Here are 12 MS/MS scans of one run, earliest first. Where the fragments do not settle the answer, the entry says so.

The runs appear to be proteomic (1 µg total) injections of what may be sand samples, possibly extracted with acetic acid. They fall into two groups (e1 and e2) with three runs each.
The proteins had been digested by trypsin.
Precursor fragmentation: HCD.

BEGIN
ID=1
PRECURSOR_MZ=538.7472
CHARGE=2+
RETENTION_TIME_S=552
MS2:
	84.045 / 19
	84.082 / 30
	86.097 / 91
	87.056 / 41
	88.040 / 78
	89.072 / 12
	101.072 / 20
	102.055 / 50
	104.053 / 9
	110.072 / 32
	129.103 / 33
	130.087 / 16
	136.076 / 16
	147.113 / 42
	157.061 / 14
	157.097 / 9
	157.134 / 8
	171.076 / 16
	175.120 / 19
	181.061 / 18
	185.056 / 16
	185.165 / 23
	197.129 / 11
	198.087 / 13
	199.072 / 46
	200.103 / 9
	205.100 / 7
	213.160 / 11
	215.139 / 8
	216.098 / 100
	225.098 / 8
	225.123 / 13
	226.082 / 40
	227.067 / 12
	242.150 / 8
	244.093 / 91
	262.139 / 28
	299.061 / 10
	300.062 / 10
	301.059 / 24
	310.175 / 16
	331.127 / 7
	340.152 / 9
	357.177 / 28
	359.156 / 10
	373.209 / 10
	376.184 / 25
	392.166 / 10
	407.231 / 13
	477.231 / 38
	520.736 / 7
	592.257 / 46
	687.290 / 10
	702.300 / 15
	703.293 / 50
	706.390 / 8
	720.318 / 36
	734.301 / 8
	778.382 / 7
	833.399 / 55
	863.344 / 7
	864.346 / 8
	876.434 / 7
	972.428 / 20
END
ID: NELQDTNDK
ID confidence: very high, 99%
Monoisotopic mass: 1075.4782 Da | Neutral mass: 1075.480 Da | Order not fixed by the main ion series: N1-E2
Fragment annotation: 147.113 y1; 262.139 y2; 376.184 y3; 477.231 y4; 592.257 y5; 720.318 y6; 833.399 y7; 244.093 b2; 357.177 b3; 129.103 y1-H2O; 130.087 y1-NH3; 359.156 y3-NH3; 702.300 y6-H2O; 703.293 y6-NH3; 226.082 b2-H2O; 227.067 b2-NH3; 340.152 b3-NH3; 87.056 a1; 216.098 a2; 242.150 int. LQ; 331.127 int. DTN; 84.045 immonium E-H2O; 84.082 immonium K-NH3; 86.097 immonium L/I; 88.040 immonium D; 101.072 immonium Q; 102.055 immonium E

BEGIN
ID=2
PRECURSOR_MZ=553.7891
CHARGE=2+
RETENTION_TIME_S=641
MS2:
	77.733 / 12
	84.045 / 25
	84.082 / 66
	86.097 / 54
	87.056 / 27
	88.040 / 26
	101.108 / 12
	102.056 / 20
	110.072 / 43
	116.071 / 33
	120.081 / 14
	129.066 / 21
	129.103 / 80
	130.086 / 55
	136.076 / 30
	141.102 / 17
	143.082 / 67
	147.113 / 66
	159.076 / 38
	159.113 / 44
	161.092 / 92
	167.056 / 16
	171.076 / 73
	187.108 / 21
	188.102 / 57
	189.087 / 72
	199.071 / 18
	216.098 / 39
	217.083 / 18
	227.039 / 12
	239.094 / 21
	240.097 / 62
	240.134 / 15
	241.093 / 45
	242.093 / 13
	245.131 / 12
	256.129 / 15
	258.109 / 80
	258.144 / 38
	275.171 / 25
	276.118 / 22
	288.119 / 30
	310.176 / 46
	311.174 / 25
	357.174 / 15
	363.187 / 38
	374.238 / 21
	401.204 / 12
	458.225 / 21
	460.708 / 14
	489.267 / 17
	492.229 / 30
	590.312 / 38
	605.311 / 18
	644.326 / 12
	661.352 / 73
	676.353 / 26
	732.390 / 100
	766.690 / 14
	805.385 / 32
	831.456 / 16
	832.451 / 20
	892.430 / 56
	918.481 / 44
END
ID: TSSVAATDVQK
ID confidence: very high, 99%
Monoisotopic mass: 1105.5615 Da | Neutral mass: 1105.564 Da | Order not fixed by the main ion series: T1-S2
Fragment annotation: 147.113 y1; 275.171 y2; 374.238 y3; 489.267 y4; 590.312 y5; 661.352 y6; 732.390 y7; 831.456 y8; 918.481 y9; 189.087 b2; 276.118 b3; 129.103 y1-H2O; 130.086 y1-NH3; 258.144 y2-NH3; 644.326 y6-NH3; 171.076 b2-H2O; 258.109 b3-H2O; 357.174 b4-H2O; 161.092 a2; 288.119 int. ATD; 84.045 immonium Q-NH3; 84.082 immonium K-NH3; 88.040 immonium D; 101.108 immonium K
Probably mixed in: NTSEAIESEK, charge 2, m/z 554.26; its peaks: 216.098 b2; 363.187 y3; 492.229 y4; 605.311 y5; 676.353 y6; 892.430 y8

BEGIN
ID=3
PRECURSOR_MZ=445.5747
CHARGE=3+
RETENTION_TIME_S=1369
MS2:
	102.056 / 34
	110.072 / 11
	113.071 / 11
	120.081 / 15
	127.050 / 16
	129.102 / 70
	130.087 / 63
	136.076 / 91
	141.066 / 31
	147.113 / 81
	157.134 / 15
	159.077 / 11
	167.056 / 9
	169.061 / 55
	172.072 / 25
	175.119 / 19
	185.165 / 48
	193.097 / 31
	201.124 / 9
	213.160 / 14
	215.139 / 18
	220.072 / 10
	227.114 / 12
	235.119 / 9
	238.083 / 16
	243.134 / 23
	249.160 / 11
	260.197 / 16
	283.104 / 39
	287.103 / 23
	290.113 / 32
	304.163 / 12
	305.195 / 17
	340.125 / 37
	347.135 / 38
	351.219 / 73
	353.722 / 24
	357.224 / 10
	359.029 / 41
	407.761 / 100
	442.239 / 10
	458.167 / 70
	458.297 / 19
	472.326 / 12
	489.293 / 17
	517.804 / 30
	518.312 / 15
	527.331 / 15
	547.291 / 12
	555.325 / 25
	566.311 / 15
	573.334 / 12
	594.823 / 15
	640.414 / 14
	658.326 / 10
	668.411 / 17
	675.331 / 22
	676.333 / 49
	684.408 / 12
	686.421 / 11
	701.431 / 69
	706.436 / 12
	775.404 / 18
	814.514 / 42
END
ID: EGNGYISRPTLK
ID confidence: very high, 99%
Monoisotopic mass: 1333.6990 Da | Neutral mass: 1333.702 Da | Order not fixed by the main ion series: E1-N3, S7-R8, P9-T10
Fragment annotation: 147.113 y1; 260.197 y2; 458.297 y4; 701.431 y6; 351.219 y6 2+; 814.514 y7; 407.761 y7 2+; 489.293 y8 2+; 517.804 y9 2+; 129.102 y1-H2O; 130.087 y1-NH3; 684.408 y6-NH3; 566.311 y10-NH3 2+; 594.823 y11-NH3 2+; 169.061 b2-H2O; 283.104 b3-H2O; 340.125 b4-H2O; 102.056 a1; 159.077 a2; 172.072 int. GN; 201.124 int. IS; 215.139 int. TL; 357.224 int. ISR; 442.239 int. SRPT; 136.076 immonium Y

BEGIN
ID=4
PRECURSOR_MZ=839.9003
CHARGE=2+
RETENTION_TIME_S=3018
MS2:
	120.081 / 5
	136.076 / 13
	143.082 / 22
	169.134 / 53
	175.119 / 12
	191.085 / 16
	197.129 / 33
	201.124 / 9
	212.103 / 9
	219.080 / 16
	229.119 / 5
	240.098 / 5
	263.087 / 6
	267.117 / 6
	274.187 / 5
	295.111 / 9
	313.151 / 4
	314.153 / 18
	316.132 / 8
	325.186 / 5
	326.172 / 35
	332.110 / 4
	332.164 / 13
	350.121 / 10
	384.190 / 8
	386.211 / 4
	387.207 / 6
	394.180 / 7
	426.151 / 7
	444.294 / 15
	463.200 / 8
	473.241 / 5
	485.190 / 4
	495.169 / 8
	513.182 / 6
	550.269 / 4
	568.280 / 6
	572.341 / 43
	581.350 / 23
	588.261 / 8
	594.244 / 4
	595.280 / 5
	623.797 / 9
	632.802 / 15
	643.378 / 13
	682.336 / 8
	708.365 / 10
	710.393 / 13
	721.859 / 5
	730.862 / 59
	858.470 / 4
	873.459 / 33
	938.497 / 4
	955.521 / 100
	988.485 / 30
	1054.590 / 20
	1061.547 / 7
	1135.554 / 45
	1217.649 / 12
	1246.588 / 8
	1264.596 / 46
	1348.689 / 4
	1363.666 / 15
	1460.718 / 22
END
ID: EQSC[+57.0215]ISEINSIVGDK
ID confidence: low, 60%
Neutral mass: 1677.786 Da
Fragment annotation: 1061.547 y10; 240.098 b2-H2O

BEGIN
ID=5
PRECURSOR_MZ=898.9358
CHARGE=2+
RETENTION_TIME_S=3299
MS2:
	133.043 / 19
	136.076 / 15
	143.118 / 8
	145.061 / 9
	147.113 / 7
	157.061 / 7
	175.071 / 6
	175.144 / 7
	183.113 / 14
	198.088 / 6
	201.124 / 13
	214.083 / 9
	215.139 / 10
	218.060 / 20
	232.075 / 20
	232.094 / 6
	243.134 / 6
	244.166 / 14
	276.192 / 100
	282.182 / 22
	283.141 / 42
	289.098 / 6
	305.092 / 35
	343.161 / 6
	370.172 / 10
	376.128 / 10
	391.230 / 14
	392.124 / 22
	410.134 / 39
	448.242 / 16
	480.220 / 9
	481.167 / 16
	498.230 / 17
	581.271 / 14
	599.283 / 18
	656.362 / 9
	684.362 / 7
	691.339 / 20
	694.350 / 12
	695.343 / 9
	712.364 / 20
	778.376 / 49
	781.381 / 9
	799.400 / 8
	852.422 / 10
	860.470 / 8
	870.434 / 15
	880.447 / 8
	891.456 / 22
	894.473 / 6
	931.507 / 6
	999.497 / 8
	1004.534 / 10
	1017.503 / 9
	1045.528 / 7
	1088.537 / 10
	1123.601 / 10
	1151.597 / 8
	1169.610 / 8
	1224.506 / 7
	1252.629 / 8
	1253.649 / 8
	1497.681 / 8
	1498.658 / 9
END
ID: ISVPGQSQTLSAFAC[+57.0215]GSS
ID confidence: high, 90%
Monoisotopic mass: 1795.8411 Da | Neutral mass: 1795.857 Da | Order not fixed by the main ion series: I1-S2, P4-A12, C15-S18
Fragment annotation: 410.134 y4; 481.167 y5; 1497.681 y15; 201.124 b2; 1169.610 b12; 175.071 y2-H2O; 232.094 y3-H2O; 392.124 y4-H2O; 183.113 b2-H2O; 282.182 b3-H2O; 880.447 b9-H2O; 1151.597 b12-H2O; 133.043 immonium C(cam)

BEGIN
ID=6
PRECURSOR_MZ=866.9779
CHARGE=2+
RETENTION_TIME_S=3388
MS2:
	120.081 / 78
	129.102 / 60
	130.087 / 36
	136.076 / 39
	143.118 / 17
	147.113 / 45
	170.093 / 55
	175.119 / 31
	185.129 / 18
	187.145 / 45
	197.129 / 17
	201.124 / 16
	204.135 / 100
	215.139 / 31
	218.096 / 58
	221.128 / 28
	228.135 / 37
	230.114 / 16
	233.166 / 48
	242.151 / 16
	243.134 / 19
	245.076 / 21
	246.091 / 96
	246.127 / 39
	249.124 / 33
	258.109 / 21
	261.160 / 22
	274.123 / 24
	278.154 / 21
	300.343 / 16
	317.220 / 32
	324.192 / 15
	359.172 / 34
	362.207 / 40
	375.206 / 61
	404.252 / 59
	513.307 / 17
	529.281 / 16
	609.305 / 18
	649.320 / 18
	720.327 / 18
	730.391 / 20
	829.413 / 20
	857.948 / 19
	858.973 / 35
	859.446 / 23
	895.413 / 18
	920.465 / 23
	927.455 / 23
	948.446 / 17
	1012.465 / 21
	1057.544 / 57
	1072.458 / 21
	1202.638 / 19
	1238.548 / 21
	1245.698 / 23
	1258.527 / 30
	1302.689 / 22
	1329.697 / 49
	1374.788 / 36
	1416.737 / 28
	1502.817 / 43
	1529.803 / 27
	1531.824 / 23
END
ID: NMIEQTRPFLVSLGK
ID confidence: high, 90%
Monoisotopic mass: 1731.9342 Da | Neutral mass: 1731.941 Da | Order not fixed by the main ion series: N1-M2, E4-V11
Fragment annotation: 147.113 y1; 204.135 y2; 317.220 y3; 404.252 y4; 1374.788 y12; 246.091 b2; 359.172 b3; 1329.697 b11; 1416.737 b12; 1529.803 b13; 129.102 y1-H2O; 130.087 y1-NH3; 218.096 a2; 120.081 immonium F

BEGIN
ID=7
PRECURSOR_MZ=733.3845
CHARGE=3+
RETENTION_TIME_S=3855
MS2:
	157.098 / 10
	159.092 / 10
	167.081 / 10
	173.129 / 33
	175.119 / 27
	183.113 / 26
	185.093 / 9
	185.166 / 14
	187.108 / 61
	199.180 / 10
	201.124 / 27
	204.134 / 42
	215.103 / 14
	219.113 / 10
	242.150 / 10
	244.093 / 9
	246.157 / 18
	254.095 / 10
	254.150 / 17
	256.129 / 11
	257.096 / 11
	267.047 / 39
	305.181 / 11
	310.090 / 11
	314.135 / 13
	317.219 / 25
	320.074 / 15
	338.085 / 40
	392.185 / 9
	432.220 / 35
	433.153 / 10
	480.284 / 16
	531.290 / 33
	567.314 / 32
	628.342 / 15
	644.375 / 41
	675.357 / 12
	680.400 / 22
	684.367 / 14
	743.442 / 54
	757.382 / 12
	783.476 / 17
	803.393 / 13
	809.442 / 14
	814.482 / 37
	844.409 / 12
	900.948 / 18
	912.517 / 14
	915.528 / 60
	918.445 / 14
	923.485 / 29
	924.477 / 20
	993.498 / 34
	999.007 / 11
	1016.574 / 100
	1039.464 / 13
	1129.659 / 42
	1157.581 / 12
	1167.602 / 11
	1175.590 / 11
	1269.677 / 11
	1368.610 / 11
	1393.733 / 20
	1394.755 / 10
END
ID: LSAFFTHGGLGSVNELSYLGK via the M+1 peak
ID confidence: high, 90%
Monoisotopic mass: 2196.1215 Da | Neutral mass: 2197.132 Da (M+1 peak) | Order not fixed by the main ion series: L1-S2, A3-H7, L10-S12, G20-K21
Fragment annotation: 204.134 y2; 317.219 y3; 480.284 y4; 567.314 y5; 680.400 y6; 809.442 y7; 923.485 y8; 1393.733 y14; 999.007 y19 2+; 201.124 b2; 918.445 b9; 1175.590 b12; 187.108 y2-NH3; 757.382 y15-NH3 2+; 183.113 b2-H2O; 254.150 b3-H2O; 1157.581 b12-H2O; 173.129 a2

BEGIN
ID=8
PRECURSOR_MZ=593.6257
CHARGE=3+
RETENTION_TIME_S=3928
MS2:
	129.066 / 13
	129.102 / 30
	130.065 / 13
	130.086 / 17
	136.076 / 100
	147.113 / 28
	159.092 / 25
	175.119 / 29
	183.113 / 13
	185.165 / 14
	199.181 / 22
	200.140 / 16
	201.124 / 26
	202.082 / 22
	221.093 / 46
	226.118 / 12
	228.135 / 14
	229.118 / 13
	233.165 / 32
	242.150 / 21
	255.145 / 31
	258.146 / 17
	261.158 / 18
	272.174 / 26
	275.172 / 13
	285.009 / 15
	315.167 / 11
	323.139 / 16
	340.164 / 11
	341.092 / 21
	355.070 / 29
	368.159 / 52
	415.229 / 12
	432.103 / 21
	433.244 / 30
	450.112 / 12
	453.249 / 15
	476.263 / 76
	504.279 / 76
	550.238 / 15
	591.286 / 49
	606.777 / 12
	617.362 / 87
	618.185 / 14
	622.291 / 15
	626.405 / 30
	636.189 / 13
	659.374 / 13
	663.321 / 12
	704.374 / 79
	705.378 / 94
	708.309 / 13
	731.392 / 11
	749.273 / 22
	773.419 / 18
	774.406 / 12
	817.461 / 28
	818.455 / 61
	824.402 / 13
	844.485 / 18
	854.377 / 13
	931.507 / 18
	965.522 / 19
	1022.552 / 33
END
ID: EC[+57.0215]C[+57.0215]WLVSNIIAGTQK
ID confidence: very high, 99%
Monoisotopic mass: 1777.8491 Da | Neutral mass: 1777.855 Da | Order not fixed by the main ion series: E1-C3, V6-S7, N8-I9, G12-T13
Fragment annotation: 147.113 y1; 275.172 y2; 433.244 y4; 504.279 y5; 617.362 y6; 844.485 y8; 450.112 b3; 636.189 b4; 749.273 b5; 129.102 y1-H2O; 130.086 y1-NH3; 258.146 y2-NH3; 415.229 y4-H2O; 432.103 b3-H2O; 618.185 b4-H2O; 242.150 int. IAG; 315.167 int. SNI; 159.092 immonium W
Probably mixed in: YGFILDGFPR, charge 2, m/z 592.81; its peaks: 175.119 y1; 221.093 b2; 272.174 y2; 368.159 b3; 476.263 y4; 591.286 y5; 704.374 y6; 817.461 y7

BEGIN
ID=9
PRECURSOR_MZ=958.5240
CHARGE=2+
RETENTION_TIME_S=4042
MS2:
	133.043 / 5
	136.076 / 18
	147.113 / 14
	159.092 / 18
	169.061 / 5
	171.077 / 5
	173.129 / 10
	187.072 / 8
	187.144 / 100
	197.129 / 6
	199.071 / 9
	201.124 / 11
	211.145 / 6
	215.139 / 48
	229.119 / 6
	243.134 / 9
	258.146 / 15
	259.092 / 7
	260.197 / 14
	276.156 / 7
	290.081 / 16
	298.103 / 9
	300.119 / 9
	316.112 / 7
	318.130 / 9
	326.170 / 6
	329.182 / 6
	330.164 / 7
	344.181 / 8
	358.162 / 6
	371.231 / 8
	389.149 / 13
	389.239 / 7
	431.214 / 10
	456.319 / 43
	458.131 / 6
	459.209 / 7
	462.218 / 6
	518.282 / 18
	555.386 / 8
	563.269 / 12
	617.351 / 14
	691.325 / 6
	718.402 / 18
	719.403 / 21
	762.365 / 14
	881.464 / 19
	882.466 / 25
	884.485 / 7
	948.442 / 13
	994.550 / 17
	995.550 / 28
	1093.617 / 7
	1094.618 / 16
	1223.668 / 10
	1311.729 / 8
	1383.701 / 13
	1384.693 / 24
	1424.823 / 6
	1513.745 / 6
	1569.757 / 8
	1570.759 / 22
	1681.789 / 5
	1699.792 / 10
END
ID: SIGAYIDNDGEIIVPLVK
ID confidence: high, 90%
Monoisotopic mass: 1915.0302 Da | Neutral mass: 1915.033 Da | Order not fixed by the main ion series: S1-I2, Y5-I6, D7-I13, P15-V17
Fragment annotation: 147.113 y1; 456.319 y4; 555.386 y5; 1311.729 y12; 201.124 b2; 258.146 b3; 329.182 b4; 173.129 a2; 136.076 immonium Y

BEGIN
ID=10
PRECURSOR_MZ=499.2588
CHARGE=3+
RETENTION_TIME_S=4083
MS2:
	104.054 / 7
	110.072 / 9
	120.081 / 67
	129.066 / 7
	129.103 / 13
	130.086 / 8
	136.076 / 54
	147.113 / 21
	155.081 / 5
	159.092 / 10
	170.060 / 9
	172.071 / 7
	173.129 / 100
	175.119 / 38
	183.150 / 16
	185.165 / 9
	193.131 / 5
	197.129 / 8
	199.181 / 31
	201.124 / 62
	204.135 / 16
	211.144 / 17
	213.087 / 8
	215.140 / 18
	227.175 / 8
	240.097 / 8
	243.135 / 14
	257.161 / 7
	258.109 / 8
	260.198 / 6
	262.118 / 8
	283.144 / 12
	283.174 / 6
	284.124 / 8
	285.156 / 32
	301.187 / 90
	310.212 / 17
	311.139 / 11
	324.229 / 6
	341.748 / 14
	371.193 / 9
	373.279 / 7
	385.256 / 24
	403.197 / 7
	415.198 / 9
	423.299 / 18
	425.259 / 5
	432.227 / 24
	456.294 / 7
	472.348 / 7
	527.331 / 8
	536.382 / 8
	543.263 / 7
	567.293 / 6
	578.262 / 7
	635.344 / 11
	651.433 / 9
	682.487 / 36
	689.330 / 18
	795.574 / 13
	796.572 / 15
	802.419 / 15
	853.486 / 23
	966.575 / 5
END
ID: NGLFYVLEQMPGK
ID confidence: very high, 99%
Monoisotopic mass: 1494.7541 Da | Neutral mass: 1494.755 Da | Order not fixed by the main ion series: N1-G2, Y5-V6, E8-M10
Fragment annotation: 147.113 y1; 204.135 y2; 301.187 y3; 689.330 y6; 802.419 y7; 172.071 b2; 285.156 b3; 432.227 b4; 129.103 y1-H2O; 130.086 y1-NH3; 543.263 y5-NH3; 415.198 b4-NH3; 578.262 b5-NH3; 257.161 a3; 371.193 int. LEQ; 104.054 immonium M; 120.081 immonium F; 136.076 immonium Y

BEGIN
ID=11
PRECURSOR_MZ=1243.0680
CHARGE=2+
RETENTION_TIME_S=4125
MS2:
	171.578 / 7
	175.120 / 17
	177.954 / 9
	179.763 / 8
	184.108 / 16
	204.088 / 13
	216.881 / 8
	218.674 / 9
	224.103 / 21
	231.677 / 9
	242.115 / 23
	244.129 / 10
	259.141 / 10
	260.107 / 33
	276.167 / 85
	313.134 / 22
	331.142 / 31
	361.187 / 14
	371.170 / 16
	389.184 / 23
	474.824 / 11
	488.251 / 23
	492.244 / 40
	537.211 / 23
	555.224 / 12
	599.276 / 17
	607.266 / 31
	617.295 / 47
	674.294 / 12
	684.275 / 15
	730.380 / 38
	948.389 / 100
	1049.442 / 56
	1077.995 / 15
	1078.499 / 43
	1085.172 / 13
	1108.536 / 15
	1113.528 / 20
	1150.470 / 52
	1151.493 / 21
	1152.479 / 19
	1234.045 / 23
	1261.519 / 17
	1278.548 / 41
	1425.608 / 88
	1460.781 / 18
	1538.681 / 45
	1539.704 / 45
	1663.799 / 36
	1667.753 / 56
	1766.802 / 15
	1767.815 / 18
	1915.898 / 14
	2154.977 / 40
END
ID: QMAPGSFVEIFQTTPEDDTDTR
ID confidence: very high, 99%
Monoisotopic mass: 2484.1115 Da | Neutral mass: 2484.121 Da | Order not fixed by the main ion series: Q1-M2, P4-F7, P15-D17, T19-D20
Fragment annotation: 175.120 y1; 276.167 y2; 492.244 y4; 607.266 y5; 948.389 y8; 1049.442 y9; 1150.470 y10; 1278.548 y11; 1425.608 y12; 1538.681 y13; 1667.753 y14; 1766.802 y15; 2154.977 y19; 1077.995 y19 2+; 1113.528 y20 2+; 260.107 b2; 331.142 b3; 259.141 y2-NH3; 1261.519 y11-NH3; 313.134 b3-H2O; 555.224 b6-NH3; 1234.045 parent-H2O 2+; 224.103 int. PGS-H2O; 242.115 int. PGS; 389.184 int. PGSF; 488.251 int. PGSFV; 617.295 int. PGSFVE; 1767.815 y15 iso1

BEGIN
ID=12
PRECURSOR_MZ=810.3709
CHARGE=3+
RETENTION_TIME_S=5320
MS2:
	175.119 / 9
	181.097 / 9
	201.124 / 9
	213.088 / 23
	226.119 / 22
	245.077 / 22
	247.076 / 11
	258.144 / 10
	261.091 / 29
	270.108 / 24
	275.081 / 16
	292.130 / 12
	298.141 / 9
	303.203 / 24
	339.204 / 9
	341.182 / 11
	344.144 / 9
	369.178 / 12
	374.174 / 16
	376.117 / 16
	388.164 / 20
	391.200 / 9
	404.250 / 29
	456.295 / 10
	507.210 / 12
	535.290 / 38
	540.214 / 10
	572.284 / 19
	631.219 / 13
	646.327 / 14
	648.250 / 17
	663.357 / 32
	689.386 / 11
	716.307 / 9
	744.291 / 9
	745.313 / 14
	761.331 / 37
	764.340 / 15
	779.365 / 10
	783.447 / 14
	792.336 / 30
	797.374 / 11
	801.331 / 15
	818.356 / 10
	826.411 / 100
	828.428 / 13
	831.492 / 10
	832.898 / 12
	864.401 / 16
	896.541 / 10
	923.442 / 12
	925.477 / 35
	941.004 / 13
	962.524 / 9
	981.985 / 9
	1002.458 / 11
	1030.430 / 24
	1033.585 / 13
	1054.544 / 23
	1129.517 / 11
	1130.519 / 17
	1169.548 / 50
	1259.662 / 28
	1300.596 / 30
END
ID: MEIC[+57.0215]NLGPDVMDEVYQMTGVK
ID confidence: very high, 99%
Monoisotopic mass: 2428.0783 Da | Neutral mass: 2428.091 Da | Order not fixed by the main ion series: M1-E2, C4-N5, P8-D9, D12-E13, G19-K21
Fragment annotation: 303.203 y3; 404.250 y4; 535.290 y5; 663.357 y6; 826.411 y7; 925.477 y8; 1169.548 y10; 1300.596 y11; 261.091 b2; 374.174 b3; 648.250 b5; 761.331 b6; 818.356 b7; 1030.430 b9; 1129.517 b10; 646.327 y6-NH3; 797.374 y14-H2O 2+; 631.219 b5-NH3; 801.331 b7-NH3; 213.088 int. PD; 245.077 int. DE; 247.076 int. MD; 258.144 int. TGV; 270.108 int. GPD; 275.081 int. C[+57.0215]N; 292.130 int. YQ; 344.144 int. DEV; 369.178 int. GPDV; 376.117 int. MDE; 388.164 int. IC[+57.0215]N; 391.200 int. VYQ; 507.210 int. DEVY